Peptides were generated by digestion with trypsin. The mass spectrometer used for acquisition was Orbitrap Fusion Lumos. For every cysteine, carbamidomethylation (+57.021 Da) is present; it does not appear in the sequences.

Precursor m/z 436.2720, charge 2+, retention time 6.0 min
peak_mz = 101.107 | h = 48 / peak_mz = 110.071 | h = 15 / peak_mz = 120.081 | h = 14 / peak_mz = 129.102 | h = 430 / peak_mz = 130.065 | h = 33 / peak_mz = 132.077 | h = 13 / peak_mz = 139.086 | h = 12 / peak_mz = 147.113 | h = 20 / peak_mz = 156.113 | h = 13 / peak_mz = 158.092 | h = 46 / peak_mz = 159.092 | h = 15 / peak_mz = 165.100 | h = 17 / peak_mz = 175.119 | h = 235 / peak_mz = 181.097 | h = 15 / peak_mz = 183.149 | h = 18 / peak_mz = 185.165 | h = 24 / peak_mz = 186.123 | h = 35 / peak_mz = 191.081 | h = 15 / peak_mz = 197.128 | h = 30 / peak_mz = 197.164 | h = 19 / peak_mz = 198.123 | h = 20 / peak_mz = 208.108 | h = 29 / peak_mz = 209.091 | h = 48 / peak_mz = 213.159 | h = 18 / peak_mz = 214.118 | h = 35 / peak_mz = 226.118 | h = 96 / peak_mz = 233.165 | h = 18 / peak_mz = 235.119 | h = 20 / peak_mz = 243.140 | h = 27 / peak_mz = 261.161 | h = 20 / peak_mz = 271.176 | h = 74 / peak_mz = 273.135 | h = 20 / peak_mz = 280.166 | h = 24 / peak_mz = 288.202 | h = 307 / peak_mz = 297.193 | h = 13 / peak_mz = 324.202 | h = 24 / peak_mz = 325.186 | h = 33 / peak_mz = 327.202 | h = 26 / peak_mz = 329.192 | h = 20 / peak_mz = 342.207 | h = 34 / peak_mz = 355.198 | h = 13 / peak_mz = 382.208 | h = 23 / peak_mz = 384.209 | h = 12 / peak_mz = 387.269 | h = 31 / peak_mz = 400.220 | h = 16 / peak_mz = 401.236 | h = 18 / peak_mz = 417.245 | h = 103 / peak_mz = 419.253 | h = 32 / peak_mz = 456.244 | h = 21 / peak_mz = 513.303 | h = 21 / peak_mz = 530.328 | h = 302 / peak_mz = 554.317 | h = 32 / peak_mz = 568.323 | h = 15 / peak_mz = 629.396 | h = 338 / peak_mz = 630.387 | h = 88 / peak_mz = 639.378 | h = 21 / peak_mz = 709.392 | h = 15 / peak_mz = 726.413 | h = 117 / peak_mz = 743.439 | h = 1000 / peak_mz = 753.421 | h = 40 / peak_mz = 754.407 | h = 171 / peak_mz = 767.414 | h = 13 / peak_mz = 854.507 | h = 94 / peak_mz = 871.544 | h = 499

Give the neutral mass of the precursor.
870.529 Da, calculated as (m/z − 1.00728) × 2.

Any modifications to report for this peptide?
None.

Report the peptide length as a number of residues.
A total of 7 residues.

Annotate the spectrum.
ion	m/z
y1 +R	175.119
y2 +L	288.202
y3 +E	417.245
y4 +L	530.328
y5 +V	629.396
y6 +N	743.439
y1-NH3	158.092
y2-NH3	271.176
y3-NH3	400.220
y4-NH3	513.303
y6-NH3	726.413
b2-NH3	226.118
b3-H2O	324.202
b3-NH3	325.186
a1	101.107
int VL-CO	185.165
int NV-CO	186.123
int VL	213.159
int NV	214.118
int NVL	327.202
int NVLE	456.244

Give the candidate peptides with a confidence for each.
KNVLELR
Probability: 99%

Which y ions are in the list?
y1, y2, y3, y4, y5 and y6.